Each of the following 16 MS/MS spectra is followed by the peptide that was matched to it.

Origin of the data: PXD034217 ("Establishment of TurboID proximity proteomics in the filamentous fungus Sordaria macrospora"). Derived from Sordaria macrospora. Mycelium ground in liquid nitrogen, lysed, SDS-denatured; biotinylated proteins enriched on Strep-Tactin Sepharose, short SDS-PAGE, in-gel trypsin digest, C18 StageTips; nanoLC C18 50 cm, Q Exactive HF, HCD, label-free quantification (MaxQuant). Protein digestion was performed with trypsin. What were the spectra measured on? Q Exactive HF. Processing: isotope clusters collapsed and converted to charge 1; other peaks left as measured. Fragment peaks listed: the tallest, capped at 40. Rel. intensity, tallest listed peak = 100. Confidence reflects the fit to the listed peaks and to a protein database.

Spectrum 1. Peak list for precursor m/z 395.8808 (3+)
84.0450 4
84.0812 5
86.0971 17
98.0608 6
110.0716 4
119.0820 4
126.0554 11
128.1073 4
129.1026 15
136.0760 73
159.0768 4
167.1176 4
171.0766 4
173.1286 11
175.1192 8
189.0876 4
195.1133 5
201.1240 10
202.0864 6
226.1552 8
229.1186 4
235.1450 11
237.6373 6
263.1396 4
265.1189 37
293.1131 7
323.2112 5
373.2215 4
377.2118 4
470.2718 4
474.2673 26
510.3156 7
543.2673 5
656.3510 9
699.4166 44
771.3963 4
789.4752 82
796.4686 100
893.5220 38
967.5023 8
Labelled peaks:
  175.1192 y(1)
  377.2118 y(3)
  474.2673 y(4)
  237.6373 y(4)++
  699.4166 y(6)
  796.4686 y(7)
  893.5220 y(8)
  293.1131 b(2)
  265.1189 a(2)
  167.1176 int. PP-CO
  195.1133 int. PP
  226.1552 int. PK
  84.0450 imm(E-H2O)
  84.0812 imm(K-NH3)
  136.0760 imm(Y)
Suggested sequence: YEPPPKPTTR
Chance of being right: 99%
Matched intensity: 60%

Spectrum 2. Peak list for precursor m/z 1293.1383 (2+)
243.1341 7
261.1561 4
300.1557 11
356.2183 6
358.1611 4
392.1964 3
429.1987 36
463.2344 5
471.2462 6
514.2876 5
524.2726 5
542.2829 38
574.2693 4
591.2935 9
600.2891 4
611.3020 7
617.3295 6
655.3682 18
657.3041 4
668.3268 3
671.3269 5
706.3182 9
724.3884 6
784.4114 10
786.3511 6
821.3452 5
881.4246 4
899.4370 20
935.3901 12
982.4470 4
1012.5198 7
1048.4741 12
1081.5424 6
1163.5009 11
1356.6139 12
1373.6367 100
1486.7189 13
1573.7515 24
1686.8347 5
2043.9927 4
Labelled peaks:
  261.1561 y(2)
  392.1964 y(3)
  463.2344 y(4)
  591.2935 y(5)
  706.3182 y(6)
  821.3452 y(7)
  935.3901 y(8)
  1048.4741 y(9)
  1163.5009 y(10)
  1373.6367 y(12)
  1486.7189 y(13)
  1573.7515 y(14)
  1686.8347 y(15)
  2043.9927 y(18)
  300.1557 b(3)
  429.1987 b(4)
  542.2829 b(5)
  655.3682 b(6)
  784.4114 b(7)
  899.4370 b(8)
  1012.5198 b(9)
  574.2693 y(5)-NH3
  1356.6139 y(12)-NH3
  524.2726 b(5)-H2O
  881.4246 b(8)-H2O
  1081.5424 b(10)-H2O
  514.2876 a(5)
  243.1341 int. LE
  356.2183 int. LEI
  358.1611 int. IED
  471.2462 int. IIED
  668.3268 int. PIDIND
Suggested sequence: DALEIIEDISLPIDINDDQAMNK
Chance of being right: 99%
Matched intensity: 91%

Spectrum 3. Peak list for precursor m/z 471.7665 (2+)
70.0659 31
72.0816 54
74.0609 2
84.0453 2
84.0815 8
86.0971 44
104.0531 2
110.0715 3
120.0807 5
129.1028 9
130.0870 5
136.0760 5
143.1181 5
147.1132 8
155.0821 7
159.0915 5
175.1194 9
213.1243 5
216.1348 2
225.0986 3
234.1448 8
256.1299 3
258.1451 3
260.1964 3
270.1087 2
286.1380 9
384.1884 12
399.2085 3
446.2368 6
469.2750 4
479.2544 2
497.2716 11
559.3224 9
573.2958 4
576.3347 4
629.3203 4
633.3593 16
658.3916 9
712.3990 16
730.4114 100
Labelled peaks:
  147.1132 y(1)
  234.1448 y(2)
  576.3347 y(5)
  633.3593 y(6)
  730.4114 y(7)
  213.1243 b(2)
  129.1028 y(1)-H2O
  130.0870 y(1)-NH3
  216.1348 y(2)-H2O
  712.3990 y(7)-H2O
  155.0821 int. PG
  256.1299 int. PGT
  384.1884 int. PGTQ
  497.2716 int. PGTQI
  70.0659 imm(P)
  72.0816 imm(V)
  74.0609 imm(T)
  84.0453 imm(Q-NH3)
  84.0815 imm(K-NH3)
  86.0971 imm(L/I)
Suggested sequence: [+42.0106]-AVPGTQISK
Chance of being right: 99%
Matched intensity: 79%

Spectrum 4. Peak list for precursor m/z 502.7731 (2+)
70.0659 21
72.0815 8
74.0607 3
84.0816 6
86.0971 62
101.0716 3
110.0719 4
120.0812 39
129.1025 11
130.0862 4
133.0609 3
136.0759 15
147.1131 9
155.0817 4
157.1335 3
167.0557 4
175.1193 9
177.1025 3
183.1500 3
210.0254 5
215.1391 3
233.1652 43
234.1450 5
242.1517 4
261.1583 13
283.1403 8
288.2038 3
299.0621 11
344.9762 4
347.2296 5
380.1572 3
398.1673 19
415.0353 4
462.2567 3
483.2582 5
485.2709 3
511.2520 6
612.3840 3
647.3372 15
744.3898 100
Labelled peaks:
  147.1131 y(1)
  234.1450 y(2)
  347.2296 y(3)
  462.2567 y(4)
  647.3372 y(6)
  744.3898 y(7)
  261.1583 b(2)
  129.1025 y(1)-H2O
  130.0862 y(1)-NH3
  233.1652 a(2)
  155.0817 int. PG
  283.1403 int. PGQ
  398.1673 int. PGQD
  511.2520 int. PGQDI
  70.0659 imm(P)
  84.0816 imm(K-NH3)
  86.0971 imm(L/I)
  101.0716 imm(Q)
  120.0812 imm(F)
Suggested sequence: IFPGQDISK
Chance of being right: 99%
Matched intensity: 79%

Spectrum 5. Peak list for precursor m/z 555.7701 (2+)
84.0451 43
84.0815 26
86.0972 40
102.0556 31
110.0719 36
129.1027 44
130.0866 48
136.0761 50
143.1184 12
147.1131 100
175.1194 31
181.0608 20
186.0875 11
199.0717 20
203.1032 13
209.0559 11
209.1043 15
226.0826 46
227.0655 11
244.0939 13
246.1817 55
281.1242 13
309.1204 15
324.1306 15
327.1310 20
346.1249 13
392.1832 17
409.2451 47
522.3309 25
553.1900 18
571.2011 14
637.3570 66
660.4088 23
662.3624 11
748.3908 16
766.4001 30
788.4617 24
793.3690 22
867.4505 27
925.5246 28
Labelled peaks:
  147.1131 y(1)
  246.1817 y(2)
  409.2451 y(3)
  522.3309 y(4)
  637.3570 y(5)
  766.4001 y(6)
  867.4505 y(7)
  244.0939 b(2)
  129.1027 y(1)-H2O
  130.0866 y(1)-NH3
  748.3908 y(6)-H2O
  226.0826 b(2)-H2O
  227.0655 b(2)-NH3
  327.1310 b(3)-H2O
  571.2011 b(5)-H2O
  102.0556 a(1)
  346.1249 int. TED
  392.1832 int. DLY
  84.0451 imm(E-H2O)
  84.0815 imm(K-NH3)
  86.0972 imm(L/I)
  136.0761 imm(Y)
Suggested sequence: ENTEDLYVK
Chance of being right: 99%
Matched intensity: 70%

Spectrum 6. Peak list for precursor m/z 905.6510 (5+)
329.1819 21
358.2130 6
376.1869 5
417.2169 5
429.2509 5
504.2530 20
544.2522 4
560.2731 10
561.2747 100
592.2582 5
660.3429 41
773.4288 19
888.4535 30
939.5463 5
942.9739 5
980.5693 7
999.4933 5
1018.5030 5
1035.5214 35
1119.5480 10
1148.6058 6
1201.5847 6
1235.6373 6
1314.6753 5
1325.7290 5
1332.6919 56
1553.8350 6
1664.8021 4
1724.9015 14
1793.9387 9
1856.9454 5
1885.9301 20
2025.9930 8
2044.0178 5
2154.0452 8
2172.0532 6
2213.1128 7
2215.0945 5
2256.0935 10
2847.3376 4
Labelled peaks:
  417.2169 y(3)
  504.2530 y(4)
  561.2747 y(5)
  660.3429 y(6)
  773.4288 y(7)
  888.4535 y(8)
  1035.5214 y(9)
  1148.6058 y(10)
  1235.6373 y(11)
  1332.6919 y(12)
  329.1819 b(3)
  2213.1128 b(20)
  544.2522 y(5)-NH3
  1018.5030 y(9)-NH3
  1314.6753 y(12)-H2O
  358.2130 int. IPF
  376.1869 int. FID
  429.2509 int. PFLA
  560.2731 int. PSLFD
Suggested sequence: TNIPFLASLLTHPTFIDGNC[+57.0215]WTTFIDDTPSLFDLVGSQNR
Chance of being right: 90%
Matched intensity: 72%

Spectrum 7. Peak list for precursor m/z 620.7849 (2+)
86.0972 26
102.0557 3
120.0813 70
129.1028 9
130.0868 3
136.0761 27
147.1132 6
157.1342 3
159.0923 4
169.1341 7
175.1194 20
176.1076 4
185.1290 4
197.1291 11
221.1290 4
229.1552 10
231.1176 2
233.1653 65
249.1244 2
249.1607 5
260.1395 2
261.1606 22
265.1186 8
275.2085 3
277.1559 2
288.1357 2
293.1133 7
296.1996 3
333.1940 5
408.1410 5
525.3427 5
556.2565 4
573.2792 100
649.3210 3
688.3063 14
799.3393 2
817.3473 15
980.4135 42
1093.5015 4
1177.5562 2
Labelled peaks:
  175.1194 y(1)
  573.2792 y(4)
  688.3063 y(5)
  817.3473 y(6)
  980.4135 y(7)
  1093.5015 y(8)
  261.1606 b(2)
  556.2565 y(4)-NH3
  799.3393 y(6)-H2O
  233.1653 a(2)
  249.1607 int. LY-CO
  265.1186 int. YE-CO
  277.1559 int. LY
  293.1133 int. YE
  408.1410 int. YED
  86.0972 imm(L/I)
  102.0557 imm(E)
  120.0813 imm(F)
  136.0761 imm(Y)
  159.0923 imm(W)
Suggested sequence: FLYEDPWDR
Chance of being right: 99%
Matched intensity: 83%

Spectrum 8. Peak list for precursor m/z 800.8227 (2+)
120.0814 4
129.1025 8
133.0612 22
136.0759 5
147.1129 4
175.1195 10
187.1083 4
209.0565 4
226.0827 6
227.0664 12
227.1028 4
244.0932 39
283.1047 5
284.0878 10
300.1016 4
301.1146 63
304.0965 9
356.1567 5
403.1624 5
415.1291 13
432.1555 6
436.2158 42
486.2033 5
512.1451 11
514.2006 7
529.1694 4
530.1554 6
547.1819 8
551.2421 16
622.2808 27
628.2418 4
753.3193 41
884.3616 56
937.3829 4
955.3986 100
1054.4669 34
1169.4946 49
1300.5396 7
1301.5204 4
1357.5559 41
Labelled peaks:
  175.1195 y(1)
  436.2158 y(4)
  551.2421 y(5)
  622.2808 y(6)
  753.3193 y(7)
  884.3616 y(8)
  955.3986 y(9)
  1054.4669 y(10)
  1169.4946 y(11)
  1300.5396 y(12)
  1357.5559 y(13)
  244.0932 b(2)
  301.1146 b(3)
  432.1555 b(4)
  547.1819 b(5)
  937.3829 y(9)-H2O
  226.0827 b(2)-H2O
  227.0664 b(2)-NH3
  283.1047 b(3)-H2O
  284.0878 b(3)-NH3
  415.1291 b(4)-NH3
  529.1694 b(5)-H2O
  530.1554 b(5)-NH3
  628.2418 b(6)-H2O
  304.0965 int. GMD
  403.1624 int. GMDV
Suggested sequence: DQGMDVAMMADSSSR
Chance of being right: 99%
Matched intensity: 87%

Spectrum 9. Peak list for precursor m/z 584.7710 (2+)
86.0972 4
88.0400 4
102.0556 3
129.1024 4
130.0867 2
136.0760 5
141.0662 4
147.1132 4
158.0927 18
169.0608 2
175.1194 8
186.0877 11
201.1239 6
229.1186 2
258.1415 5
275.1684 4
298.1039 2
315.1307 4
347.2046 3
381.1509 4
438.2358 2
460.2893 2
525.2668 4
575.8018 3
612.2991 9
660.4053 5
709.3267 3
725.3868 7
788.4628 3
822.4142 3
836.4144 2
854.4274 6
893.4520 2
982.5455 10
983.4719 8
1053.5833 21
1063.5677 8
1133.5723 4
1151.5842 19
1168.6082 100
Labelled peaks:
  147.1132 y(1)
  275.1684 y(2)
  438.2358 y(3)
  525.2668 y(4)
  612.2991 y(5)
  725.3868 y(6)
  854.4274 y(7)
  983.4719 y(8)
  186.0877 b(2)
  315.1307 b(3)
  129.1024 y(1)-H2O
  130.0867 y(1)-NH3
  836.4144 y(7)-H2O
  169.0608 b(2)-NH3
  298.1039 b(3)-NH3
  158.0927 a(2)
  86.0972 imm(L/I)
  102.0556 imm(E)
  136.0760 imm(Y)
Suggested sequence: NAEELSSYQK
Chance of being right: 90%
Matched intensity: 32%

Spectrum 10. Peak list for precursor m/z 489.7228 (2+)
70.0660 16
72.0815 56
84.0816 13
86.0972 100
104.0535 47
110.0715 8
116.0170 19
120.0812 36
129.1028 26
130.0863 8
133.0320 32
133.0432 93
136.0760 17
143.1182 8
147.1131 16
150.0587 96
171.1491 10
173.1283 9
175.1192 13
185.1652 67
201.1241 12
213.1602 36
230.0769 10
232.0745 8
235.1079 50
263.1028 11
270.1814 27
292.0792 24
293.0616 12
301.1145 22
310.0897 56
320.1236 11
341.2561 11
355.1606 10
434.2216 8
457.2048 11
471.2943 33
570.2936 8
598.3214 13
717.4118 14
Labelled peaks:
  150.0587 y(1)
  310.0897 y(2)
  213.1602 b(2)
  270.1814 b(3)
  598.3214 b(7)
  292.0792 y(2)-H2O
  185.1652 a(2)
  230.0769 int. DGG
  232.0745 int. AC[+57.0215]
  301.1145 int. DGGA
  72.0815 imm(V)
  86.0972 imm(L/I)
  104.0535 imm(M)
  133.0432 imm(C(cam))
Suggested sequence: VLGVDGGAC[+57.0215]M
Chance of being right: 99%
Matched intensity: 61%

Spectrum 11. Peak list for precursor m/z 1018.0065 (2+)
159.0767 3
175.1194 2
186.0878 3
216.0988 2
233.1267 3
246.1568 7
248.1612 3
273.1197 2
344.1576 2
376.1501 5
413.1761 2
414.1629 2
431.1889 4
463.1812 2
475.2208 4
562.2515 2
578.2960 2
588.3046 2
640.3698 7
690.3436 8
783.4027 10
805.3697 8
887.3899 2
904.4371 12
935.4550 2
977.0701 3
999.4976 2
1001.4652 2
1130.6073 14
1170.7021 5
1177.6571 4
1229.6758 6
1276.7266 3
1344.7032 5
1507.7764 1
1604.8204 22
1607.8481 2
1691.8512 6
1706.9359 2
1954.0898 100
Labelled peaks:
  175.1194 y(1)
  246.1568 y(2)
  690.3436 y(6)
  805.3697 y(7)
  904.4371 y(8)
  1130.6073 y(10)
  1229.6758 y(11)
  1344.7032 y(12)
  1507.7764 y(13)
  1604.8204 y(14)
  1691.8512 y(15)
  159.0767 b(2)
  216.0988 b(3)
  344.1576 b(4)
  431.1889 b(5)
  413.1761 b(5)-H2O
  414.1629 b(5)-NH3
  887.3899 b(9)-H2O
  1001.4652 b(10)-NH3
  186.0878 int. GQ
  273.1197 int. GQS
  376.1501 int. PYD
  463.1812 int. SPYD
  475.2208 int. PYDV
  588.3046 int. PYDVI
Suggested sequence: SAGQSPYDVIIVDSIEDAR
Chance of being right: 99%
Matched intensity: 46%

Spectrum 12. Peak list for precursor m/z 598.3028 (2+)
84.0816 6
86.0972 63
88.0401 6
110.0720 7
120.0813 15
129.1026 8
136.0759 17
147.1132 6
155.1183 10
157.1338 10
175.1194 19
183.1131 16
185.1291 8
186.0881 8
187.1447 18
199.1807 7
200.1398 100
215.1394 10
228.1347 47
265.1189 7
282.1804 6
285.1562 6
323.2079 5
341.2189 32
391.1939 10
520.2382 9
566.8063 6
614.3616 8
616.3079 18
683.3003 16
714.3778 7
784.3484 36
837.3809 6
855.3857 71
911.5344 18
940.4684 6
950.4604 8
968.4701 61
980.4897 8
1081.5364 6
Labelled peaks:
  175.1194 y(1)
  391.1939 y(3)
  520.2382 y(4)
  683.3003 y(5)
  784.3484 y(6)
  855.3857 y(7)
  968.4701 y(8)
  228.1347 b(2)
  341.2189 b(3)
  837.3809 y(7)-H2O
  950.4604 y(8)-H2O
  323.2079 b(3)-H2O
  200.1398 a(2)
  157.1338 int. LA-CO
  185.1291 int. LA
  265.1189 int. TY
  86.0972 imm(L/I)
  136.0759 imm(Y)
Suggested sequence: NLLATYESER
Chance of being right: 99%
Matched intensity: 72%

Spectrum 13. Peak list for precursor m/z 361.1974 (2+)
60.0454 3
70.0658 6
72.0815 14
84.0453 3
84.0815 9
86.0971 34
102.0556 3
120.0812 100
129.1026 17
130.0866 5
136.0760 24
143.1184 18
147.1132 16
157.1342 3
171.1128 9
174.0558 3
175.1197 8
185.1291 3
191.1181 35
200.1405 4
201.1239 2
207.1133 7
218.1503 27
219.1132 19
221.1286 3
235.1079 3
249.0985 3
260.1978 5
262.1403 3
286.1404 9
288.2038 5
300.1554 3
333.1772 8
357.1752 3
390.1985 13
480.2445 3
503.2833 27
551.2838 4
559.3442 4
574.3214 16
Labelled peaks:
  147.1132 y(1)
  218.1503 y(2)
  333.1772 y(3)
  390.1985 y(4)
  503.2833 y(5)
  574.3214 y(6)
  219.1132 b(2)
  129.1026 y(1)-H2O
  130.0866 y(1)-NH3
  200.1405 y(2)-H2O
  201.1239 y(2)-NH3
  191.1181 a(2)
  143.1184 int. LG-CO
  157.1342 int. AL-CO
  171.1128 int. LG
  185.1291 int. AL
  286.1404 int. LGD
  357.1752 int. ALGD
  84.0815 imm(K-NH3)
  86.0971 imm(L/I)
  120.0812 imm(F)
Suggested sequence: FALGDAK
Chance of being right: 99%
Matched intensity: 79%

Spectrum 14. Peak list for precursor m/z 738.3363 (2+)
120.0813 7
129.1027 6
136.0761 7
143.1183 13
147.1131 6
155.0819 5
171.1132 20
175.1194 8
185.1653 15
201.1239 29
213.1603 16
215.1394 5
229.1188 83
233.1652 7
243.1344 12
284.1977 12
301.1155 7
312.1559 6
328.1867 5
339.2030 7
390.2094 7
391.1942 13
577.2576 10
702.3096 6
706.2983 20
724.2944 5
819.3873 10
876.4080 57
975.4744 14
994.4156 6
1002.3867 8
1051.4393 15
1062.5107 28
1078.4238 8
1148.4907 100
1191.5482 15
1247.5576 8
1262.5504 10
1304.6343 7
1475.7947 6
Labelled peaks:
  147.1131 y(1)
  702.3096 y(5)
  994.4156 y(7)
  1051.4393 y(8)
  1148.4907 y(9)
  1247.5576 y(10)
  229.1188 b(2)
  328.1867 b(3)
  129.1027 y(1)-H2O
  201.1239 a(2)
  155.0819 int. PG
  724.2944 int. PGYENY
  136.0761 imm(Y)
Suggested sequence: VEVPGYENYYDK
Chance of being right: 99%
Matched intensity: 45%

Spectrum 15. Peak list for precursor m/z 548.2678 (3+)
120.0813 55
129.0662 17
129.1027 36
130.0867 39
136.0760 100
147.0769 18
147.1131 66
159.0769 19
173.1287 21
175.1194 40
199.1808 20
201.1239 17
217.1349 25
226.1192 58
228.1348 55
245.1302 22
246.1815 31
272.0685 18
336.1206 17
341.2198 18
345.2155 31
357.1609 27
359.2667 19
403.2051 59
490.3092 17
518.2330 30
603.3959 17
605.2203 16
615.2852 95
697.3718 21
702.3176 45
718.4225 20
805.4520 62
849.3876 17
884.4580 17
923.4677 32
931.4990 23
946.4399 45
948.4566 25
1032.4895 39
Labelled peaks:
  175.1194 y(1)
  403.2051 y(4)
  518.2330 y(5)
  615.2852 y(6)
  702.3176 y(7)
  849.3876 y(8)
  946.4399 y(9)
  228.1348 b(2)
  341.2198 b(3)
  697.3718 b(6)
  357.1609 int. PQM
  120.0813 imm(F)
Suggested sequence: VQIPQMPFSPDGGNR
Chance of being right: 99%
Matched intensity: 38%

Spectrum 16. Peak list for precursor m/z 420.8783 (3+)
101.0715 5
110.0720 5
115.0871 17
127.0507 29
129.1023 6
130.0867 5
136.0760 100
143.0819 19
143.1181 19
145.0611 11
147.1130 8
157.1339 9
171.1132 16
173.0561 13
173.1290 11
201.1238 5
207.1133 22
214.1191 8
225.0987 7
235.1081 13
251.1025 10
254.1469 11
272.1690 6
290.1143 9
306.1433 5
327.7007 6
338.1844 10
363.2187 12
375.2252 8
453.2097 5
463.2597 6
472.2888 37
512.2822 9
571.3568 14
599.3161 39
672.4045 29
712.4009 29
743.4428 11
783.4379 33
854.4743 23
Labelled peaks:
  147.1130 y(1)
  375.2252 y(3)
  512.2822 y(4)
  599.3161 y(5)
  712.4009 y(6)
  783.4379 y(7)
  854.4743 y(8)
  463.2597 y(9)++
  173.0561 b(2)
  129.1023 y(1)-H2O
  130.0867 y(1)-NH3
  145.0611 a(2)
  115.0871 int. AA-CO
  143.0819 int. AA
  173.1290 int. IS-CO
  201.1238 int. IS
  207.1133 int. YA-CO
  214.1191 int. AAA
  225.0987 int. SH
  235.1081 int. YA
  306.1433 int. YAA
  338.1844 int. ISH
  453.2097 int. SHLD
  110.0720 imm(H)
  136.0760 imm(Y)
Suggested sequence: GDYAAAISHLDK
Chance of being right: 99%
Matched intensity: 65%